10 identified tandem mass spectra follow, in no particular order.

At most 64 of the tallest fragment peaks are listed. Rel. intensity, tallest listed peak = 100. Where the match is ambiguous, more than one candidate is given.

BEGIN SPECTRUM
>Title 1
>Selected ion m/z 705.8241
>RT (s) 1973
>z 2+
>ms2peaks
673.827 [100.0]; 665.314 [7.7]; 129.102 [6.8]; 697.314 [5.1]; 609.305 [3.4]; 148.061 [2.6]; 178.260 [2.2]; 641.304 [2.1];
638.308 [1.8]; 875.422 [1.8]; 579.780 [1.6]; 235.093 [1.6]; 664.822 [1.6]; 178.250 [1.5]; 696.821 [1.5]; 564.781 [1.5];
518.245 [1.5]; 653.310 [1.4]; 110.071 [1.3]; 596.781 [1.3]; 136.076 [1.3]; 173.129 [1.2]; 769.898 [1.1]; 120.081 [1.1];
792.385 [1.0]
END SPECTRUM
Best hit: NGPWM[+15.9949]RFMRAE (prob. 85%)
Calculated monoisotopic mass: 1409.6333 Da
Observed mass: 1409.634 Da
Matched peaks:
imm F 120.08
y1 148.06
b9(2+) 596.78
y5 653.31
p-CH4SO(2+) 673.83
p-H2O(2+) 696.82
p-NH3(2+) 697.31
y6-NH3 792.39

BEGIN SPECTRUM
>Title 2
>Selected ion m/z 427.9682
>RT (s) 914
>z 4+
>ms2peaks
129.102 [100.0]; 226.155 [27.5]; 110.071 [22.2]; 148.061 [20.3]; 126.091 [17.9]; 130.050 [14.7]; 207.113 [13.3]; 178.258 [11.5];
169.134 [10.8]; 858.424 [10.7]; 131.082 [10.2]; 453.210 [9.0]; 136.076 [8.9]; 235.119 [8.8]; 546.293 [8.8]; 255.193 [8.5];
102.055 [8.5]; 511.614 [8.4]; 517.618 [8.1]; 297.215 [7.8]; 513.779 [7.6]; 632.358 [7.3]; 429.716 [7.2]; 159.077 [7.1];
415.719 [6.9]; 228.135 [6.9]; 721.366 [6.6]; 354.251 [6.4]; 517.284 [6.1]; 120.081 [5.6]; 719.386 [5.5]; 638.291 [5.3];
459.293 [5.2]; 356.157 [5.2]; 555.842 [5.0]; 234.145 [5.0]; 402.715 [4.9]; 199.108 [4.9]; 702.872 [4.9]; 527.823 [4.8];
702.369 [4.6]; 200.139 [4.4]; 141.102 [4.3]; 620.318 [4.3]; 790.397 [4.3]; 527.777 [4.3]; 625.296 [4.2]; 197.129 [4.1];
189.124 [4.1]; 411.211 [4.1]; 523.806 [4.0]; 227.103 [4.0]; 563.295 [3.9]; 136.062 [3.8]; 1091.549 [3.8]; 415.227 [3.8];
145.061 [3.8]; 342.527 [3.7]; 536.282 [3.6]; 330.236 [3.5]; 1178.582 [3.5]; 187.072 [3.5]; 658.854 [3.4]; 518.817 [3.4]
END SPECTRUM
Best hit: QDQRPLHPVANPHAE (prob. 90%)
Calculated monoisotopic mass: 1707.8441 Da
Observed mass: 1707.844 Da
Matched peaks:
imm E 102.06
imm H 110.07
y1-H2O 130.05
y1 148.06
y3 356.16
b7-NH3(2+) 429.72
y4 453.21
b9-NH3(2+) 527.78
b10-NH3(2+) 563.30
b11-NH3(2+) 620.32
y6 638.29
b6-NH3 721.37
b7-NH3 858.42

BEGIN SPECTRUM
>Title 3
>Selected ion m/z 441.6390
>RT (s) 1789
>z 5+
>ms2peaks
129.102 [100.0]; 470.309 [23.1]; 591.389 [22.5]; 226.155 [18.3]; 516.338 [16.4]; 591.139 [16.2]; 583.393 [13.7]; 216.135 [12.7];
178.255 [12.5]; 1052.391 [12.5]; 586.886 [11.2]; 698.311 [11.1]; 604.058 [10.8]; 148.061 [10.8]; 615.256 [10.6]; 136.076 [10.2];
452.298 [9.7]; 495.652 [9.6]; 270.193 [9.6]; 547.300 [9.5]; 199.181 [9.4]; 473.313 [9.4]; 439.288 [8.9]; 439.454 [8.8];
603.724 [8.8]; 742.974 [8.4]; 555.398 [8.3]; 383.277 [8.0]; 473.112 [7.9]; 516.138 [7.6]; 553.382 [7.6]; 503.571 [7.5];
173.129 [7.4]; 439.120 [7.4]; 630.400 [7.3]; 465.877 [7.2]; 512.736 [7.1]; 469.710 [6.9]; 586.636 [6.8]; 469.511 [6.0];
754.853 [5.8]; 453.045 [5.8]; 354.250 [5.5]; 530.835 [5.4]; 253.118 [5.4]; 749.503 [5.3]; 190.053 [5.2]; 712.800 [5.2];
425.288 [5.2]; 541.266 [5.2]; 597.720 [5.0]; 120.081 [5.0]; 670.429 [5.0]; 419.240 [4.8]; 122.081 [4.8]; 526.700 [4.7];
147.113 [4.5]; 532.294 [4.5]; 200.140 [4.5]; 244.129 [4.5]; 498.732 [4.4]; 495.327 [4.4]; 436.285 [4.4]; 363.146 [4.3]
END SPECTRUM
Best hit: RLLSILLSKKPDDSHTHDE (prob. 99%)
Calculated monoisotopic mass: 2203.1597 Da
Observed mass: 2203.159 Da
Matched peaks:
y1 148.06
b2 270.19
internal KKP 354.25
y6(2+) 363.15
b3 383.28
b4-H2O 452.30
y12(3+) 465.88
b4 470.31
y13(3+) 503.57
y9(2+) 526.70
y14(3+) 541.27
a5 555.40
b5 583.39
y12(2+) 698.31
y13(2+) 754.85
y9 1052.39

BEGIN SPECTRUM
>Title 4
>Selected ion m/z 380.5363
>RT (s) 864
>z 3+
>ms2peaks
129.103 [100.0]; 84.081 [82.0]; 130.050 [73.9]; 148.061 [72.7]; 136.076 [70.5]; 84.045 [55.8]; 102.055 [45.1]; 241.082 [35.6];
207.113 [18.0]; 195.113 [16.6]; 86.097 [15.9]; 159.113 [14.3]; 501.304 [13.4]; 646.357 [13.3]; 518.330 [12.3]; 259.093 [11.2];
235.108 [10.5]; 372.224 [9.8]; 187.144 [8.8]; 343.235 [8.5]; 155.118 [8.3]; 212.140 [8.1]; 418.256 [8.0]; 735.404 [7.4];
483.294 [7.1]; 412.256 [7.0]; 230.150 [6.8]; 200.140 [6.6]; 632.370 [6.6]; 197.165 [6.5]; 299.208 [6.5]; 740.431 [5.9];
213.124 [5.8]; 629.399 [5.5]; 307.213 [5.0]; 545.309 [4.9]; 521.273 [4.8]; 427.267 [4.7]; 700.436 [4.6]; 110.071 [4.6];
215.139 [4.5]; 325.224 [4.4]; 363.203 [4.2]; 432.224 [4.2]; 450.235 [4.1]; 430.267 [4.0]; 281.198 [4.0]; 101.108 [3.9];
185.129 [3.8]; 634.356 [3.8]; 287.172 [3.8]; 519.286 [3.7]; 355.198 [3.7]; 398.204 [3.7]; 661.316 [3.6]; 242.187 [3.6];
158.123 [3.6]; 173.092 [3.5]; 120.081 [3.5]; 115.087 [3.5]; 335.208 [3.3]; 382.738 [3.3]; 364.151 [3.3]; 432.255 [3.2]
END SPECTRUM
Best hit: KTISAKYAEE (prob. 99%)
Calculated monoisotopic mass: 1138.5870 Da
Observed mass: 1138.587 Da
Matched peaks:
imm E-H2O 84.05
imm K-NH3 84.08
imm L/I 86.10
a1 101.11
imm E 102.06
y1-H2O 130.05
imm Y 136.08
y1 148.06
b2-H2O 212.14
b2-NH3 213.12
b2 230.15
y2-H2O 259.09
internal SAK 287.17
b3-H2O 325.22
b3 343.24
internal AKY 363.20
internal YAE 364.15
b4-H2O 412.26
b4 430.27
b8(2+) 432.26
internal SAKY 450.24
b5-H2O 483.29
b5 501.30
b6 629.40

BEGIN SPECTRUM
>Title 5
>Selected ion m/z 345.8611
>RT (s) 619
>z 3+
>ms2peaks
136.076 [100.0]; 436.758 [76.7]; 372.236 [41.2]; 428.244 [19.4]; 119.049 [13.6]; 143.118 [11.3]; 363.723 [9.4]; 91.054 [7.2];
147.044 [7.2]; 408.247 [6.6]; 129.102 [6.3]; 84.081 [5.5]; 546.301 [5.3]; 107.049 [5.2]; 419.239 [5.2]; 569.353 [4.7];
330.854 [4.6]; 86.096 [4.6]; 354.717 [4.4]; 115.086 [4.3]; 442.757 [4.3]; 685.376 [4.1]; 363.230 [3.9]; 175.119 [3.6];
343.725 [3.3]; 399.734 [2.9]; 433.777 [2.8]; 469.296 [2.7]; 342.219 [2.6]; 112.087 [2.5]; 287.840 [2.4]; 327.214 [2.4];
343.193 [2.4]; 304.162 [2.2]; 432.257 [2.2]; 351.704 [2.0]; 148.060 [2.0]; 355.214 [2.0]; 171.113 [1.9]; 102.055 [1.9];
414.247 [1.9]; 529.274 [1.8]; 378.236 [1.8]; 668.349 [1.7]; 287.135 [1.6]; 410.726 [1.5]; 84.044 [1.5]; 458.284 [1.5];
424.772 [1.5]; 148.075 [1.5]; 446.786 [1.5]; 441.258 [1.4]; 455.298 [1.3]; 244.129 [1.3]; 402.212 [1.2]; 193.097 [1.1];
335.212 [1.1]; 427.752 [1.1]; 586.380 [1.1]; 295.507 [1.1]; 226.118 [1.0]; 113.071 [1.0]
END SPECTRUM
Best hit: YGLRNKRE (prob. 99%)
Calculated monoisotopic mass: 1034.5621 Da
Observed mass: 1034.561 Da
Matched peaks:
imm E-H2O 84.04
imm K-NH3 84.08
imm L/I 86.10
imm E 102.06
imm R-NH3 112.09
imm Y 136.08
internal GL-CO 143.12
y1 148.06
internal GL 171.11
a2 193.10
y2-NH3 287.14
y2 304.16
internal GLR 327.21
y5-NH3(2+) 343.19
y5(2+) 351.70
y6-NH3(2+) 399.73
y6(2+) 408.25
y3-H2O 414.25
y7-H2O(2+) 427.75
y7-NH3(2+) 428.24
y3 432.26
y7(2+) 436.76
internal GLRN 441.26
y4-NH3 529.27
y4 546.30
y5-NH3 685.38

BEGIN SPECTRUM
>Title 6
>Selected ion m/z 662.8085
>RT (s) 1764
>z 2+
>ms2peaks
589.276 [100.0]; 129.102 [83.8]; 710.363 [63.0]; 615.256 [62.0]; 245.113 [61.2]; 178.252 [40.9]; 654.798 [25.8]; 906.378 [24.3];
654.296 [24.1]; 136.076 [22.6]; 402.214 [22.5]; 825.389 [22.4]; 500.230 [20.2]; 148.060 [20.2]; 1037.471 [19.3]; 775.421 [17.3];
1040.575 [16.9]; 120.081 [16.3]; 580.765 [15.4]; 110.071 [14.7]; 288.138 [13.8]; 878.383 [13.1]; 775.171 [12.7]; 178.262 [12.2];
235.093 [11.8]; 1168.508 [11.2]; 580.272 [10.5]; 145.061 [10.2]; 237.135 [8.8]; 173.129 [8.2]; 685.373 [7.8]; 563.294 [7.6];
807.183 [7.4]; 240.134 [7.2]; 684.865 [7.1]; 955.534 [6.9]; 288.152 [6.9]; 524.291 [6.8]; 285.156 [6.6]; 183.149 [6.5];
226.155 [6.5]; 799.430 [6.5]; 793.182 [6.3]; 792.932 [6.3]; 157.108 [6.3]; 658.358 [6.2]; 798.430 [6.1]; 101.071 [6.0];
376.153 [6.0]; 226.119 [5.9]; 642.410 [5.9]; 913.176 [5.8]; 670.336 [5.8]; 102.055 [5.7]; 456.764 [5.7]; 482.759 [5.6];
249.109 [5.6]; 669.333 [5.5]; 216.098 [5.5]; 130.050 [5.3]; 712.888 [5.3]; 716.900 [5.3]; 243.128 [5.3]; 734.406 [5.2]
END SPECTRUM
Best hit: RMPDDYGAPRF (prob. 99%)
Calculated monoisotopic mass: 1323.6030 Da
Observed mass: 1323.602 Da
Matched peaks:
imm F 120.08
imm Y 136.08
internal GAP 226.12
b2 288.15
y3-NH3 402.21
b4 500.23
b10(2+) 580.27
b5 615.26
p-NH3(2+) 654.30
p-NH3(2+) iso1 654.80
y6 710.36
y7 825.39
a8 878.38
b8 906.38
y9 1037.47
y10 1168.51

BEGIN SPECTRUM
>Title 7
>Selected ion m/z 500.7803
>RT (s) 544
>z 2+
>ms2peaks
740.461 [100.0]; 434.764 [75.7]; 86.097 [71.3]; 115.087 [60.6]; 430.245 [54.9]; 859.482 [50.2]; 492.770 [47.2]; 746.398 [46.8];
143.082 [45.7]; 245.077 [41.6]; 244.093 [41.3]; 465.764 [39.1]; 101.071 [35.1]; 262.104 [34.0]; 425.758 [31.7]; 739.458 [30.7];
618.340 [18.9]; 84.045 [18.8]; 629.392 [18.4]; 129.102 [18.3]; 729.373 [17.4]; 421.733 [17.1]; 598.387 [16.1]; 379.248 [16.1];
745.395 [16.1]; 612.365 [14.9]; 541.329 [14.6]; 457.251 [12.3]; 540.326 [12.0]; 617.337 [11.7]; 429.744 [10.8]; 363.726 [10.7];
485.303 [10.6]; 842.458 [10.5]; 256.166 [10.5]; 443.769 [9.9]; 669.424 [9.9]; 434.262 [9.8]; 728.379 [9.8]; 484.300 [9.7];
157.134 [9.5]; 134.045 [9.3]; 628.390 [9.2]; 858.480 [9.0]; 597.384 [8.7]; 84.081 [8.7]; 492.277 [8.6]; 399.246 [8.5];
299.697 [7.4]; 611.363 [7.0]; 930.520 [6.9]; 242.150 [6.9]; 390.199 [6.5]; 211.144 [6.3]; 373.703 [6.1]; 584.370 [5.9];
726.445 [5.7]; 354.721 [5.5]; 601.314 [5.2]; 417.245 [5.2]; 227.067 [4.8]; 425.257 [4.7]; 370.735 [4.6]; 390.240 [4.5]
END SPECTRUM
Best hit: AALQRAKQD (prob. 90%)
Calculated monoisotopic mass: 999.5461 Da
Observed mass: 999.546 Da
Matched peaks:
imm Q-NH3 84.05
imm K-NH3 84.08
imm L/I 86.10
imm Q 101.07
a2 115.09
y1 134.05
b2 143.08
y2-H2O 244.09
y2-NH3 245.08
b3 256.17
y2 262.10
y3 390.20
b8-H2O(2+) 425.26
y7(2+) 429.74
b8(2+) 434.26
internal QRAK 484.30
b5 540.33
b6 611.36
y5 617.34
b7 739.46
y6 745.40
y7 858.48

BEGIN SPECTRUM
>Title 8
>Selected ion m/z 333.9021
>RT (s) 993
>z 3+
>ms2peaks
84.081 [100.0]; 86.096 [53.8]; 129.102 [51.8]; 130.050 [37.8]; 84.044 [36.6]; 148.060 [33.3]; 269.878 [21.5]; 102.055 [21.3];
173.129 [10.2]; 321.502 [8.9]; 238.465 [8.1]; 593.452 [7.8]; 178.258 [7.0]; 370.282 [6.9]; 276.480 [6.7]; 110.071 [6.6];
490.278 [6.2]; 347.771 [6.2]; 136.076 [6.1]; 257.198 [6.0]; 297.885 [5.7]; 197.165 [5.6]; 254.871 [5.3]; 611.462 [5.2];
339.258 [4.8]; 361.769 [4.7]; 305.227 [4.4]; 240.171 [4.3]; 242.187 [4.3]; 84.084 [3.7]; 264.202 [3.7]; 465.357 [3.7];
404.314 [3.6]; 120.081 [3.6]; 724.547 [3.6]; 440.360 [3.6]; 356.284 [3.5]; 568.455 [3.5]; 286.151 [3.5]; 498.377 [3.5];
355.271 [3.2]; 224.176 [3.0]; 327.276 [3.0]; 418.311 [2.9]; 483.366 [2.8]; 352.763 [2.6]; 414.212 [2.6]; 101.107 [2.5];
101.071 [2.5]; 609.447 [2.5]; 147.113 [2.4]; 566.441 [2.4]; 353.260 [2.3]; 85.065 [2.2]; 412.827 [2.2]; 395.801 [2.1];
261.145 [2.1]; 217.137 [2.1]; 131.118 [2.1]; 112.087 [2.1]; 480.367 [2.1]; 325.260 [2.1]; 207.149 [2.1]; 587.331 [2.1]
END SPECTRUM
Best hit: KKKLKILE (prob. 98%)
Calculated monoisotopic mass: 998.6852 Da
Observed mass: 998.684 Da
Matched peaks:
imm E-H2O 84.04
imm K-NH3 84.08
imm L/I 86.10
a1 101.11
imm E 102.06
b2(2+) 129.10
y1-H2O 130.05
y1 148.06
b2-NH3 240.17
b2 257.20
y2 261.15
b5-NH3(2+) 305.23
internal LKI 355.27
b6-NH3(2+) 361.77
b6(2+) 370.28
b7-NH3(2+) 418.31
b4-H2O 480.37
internal KLKI 483.37
b4 498.38
b5-NH3 609.45

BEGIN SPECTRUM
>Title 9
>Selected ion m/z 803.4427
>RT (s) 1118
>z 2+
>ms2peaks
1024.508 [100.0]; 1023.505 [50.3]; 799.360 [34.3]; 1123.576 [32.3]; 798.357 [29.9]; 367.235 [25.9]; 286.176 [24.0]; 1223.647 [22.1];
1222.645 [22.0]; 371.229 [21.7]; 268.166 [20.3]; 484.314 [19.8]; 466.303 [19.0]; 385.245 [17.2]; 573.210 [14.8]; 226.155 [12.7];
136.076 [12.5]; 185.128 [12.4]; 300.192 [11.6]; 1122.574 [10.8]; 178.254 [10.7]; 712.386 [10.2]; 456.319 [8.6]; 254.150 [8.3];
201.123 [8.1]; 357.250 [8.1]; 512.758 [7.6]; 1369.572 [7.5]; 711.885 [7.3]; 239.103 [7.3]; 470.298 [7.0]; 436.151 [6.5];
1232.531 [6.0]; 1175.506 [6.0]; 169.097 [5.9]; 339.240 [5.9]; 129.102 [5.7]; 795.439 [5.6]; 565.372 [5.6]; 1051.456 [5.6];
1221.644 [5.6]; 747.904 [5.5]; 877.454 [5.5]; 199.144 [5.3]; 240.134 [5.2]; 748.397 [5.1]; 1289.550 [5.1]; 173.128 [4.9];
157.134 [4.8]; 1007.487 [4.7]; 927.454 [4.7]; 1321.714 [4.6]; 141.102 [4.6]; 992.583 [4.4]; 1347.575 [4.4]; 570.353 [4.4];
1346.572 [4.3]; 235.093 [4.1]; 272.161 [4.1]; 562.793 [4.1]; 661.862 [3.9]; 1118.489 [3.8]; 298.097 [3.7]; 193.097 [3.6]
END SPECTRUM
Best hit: IATVVVPKPKHC[+57.0215]QE (prob. 99%)
Calculated monoisotopic mass: 1604.8708 Da
Observed mass: 1604.871 Da
Matched peaks:
a2 157.13
b2 185.13
internal ATV-H2O 254.15
b3-H2O 268.17
internal ATV 272.16
b3 286.18
internal TVV 300.19
a4 357.25
b4-H2O 367.24
internal ATVV 371.23
b4 385.25
y3 436.15
a5 456.32
b5-H2O 466.30
b5 484.31
b6-H2O 565.37
y4 573.21
internal PKPKHC[+57.0215] 748.40
y6 798.36
y8 1023.51
y9 1122.57
y10 1221.64

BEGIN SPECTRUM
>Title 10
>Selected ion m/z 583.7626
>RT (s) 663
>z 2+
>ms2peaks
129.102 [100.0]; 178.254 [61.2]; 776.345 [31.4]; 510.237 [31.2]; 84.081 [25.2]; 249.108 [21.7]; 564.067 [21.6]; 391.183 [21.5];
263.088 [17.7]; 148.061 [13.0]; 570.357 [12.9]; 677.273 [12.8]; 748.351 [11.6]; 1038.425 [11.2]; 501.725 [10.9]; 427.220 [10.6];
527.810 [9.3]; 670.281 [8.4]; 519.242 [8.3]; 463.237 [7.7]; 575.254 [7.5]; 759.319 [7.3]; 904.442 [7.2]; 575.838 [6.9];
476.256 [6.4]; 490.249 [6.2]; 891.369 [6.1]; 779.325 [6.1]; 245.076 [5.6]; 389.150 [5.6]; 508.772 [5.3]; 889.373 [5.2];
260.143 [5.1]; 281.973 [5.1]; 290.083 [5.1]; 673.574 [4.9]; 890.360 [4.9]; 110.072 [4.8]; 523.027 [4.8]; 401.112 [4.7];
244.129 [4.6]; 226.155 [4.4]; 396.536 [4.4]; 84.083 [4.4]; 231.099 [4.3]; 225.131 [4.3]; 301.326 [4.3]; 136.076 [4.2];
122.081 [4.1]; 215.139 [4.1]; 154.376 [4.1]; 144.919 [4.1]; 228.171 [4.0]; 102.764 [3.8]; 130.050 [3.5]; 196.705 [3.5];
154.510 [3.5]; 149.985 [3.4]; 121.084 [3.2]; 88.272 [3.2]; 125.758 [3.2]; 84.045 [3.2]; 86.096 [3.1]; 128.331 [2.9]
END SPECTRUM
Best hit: KMQC[+57.0215]EVKDE (prob. 99%)
Calculated monoisotopic mass: 1165.5107 Da
Observed mass: 1165.511 Da
Matched peaks:
imm E-H2O 84.05
imm K-NH3 84.08
y1-H2O 130.05
y1 148.06
y2-H2O 245.08
b2 260.14
y2 263.09
internal C[+57.0215]EV 389.15
y3 391.18
y4 490.25
b8-NH3(2+) 501.73
b8(2+) 510.24
p-NH3(2+) 575.25
b5 677.27
a6 748.35
b6-NH3 759.32
b6 776.35
y6 779.33
y7-H2O 889.37
y7-NH3 890.36
b7 904.44
y8 1038.43

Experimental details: The sample is from Homo sapiens. The study examines how ACAD10 and ACAD11 metabolize 4-hydroxy fatty acids and how ACAD10 is internally cleaved during maturation. This dataset contains proteomic analysis of HA-tagged ACAD10 pulled down from HepG2 cells, used to map the internal cleavage site of ACAD10 by searching with trypsin or GluC (semi-specific) digestion settings. Sample conditions: material: cell lysate affinity pull-down; extract: anti-HA pull-down. The digest was prepared with Glu-C. Instrument: Orbitrap Fusion Lumos, HCD.